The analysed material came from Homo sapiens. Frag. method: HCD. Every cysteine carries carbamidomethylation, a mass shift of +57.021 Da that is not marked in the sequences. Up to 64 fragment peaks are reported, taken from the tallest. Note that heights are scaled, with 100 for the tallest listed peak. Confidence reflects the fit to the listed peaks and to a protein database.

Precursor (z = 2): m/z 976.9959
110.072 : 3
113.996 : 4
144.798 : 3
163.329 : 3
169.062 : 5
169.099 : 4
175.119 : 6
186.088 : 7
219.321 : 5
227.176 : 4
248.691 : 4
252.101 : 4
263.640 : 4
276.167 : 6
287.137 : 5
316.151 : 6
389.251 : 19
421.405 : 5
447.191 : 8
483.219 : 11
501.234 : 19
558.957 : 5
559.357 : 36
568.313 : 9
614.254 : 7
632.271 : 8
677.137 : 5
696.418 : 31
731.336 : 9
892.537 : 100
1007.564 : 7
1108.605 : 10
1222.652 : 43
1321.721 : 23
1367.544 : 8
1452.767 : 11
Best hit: GQTDVMVNTDPVHGLLTR, probability 0.99
Modified residues: none
Precursor error: -0.7 ppm
Protein match: KN motif and ankyrin repeat domain-containing protein 4 (KANK4, Q5T7N3)
Organism: Homo sapiens
Observed mass: 1951.977 Da
Residues the ladder does not order: G1-Q2, D4-V5, P11-V12, G14-L15
Assignments:
110.072 : 3 Imm-H
113.996 : 4 ?
144.798 : 3 ?
163.329 : 3 ?
169.062 : 5 b2-NH3
169.099 : 4 ?
175.119 : 6 y1
186.088 : 7 b2
219.321 : 5 ?
227.176 : 4 internal-LL
248.691 : 4 ?
252.101 : 4 ?
263.640 : 4 ?
276.167 : 6 y2
287.137 : 5 b3
316.151 : 6 internal-TDV
389.251 : 19 y3
421.405 : 5 ?
447.191 : 8 internal-TDVM
483.219 : 11 b5-H2O
501.234 : 19 b5
558.957 : 5 ?
559.357 : 36 y5
568.313 : 9 ?
614.254 : 7 ?
632.271 : 8 b6
677.137 : 5 ?
696.418 : 31 y6
731.336 : 9 b7
892.537 : 100 y8
1007.564 : 7 y9
1108.605 : 10 y10
1222.652 : 43 y11
1321.721 : 23 y12
1367.544 : 8 ?
1452.767 : 11 y13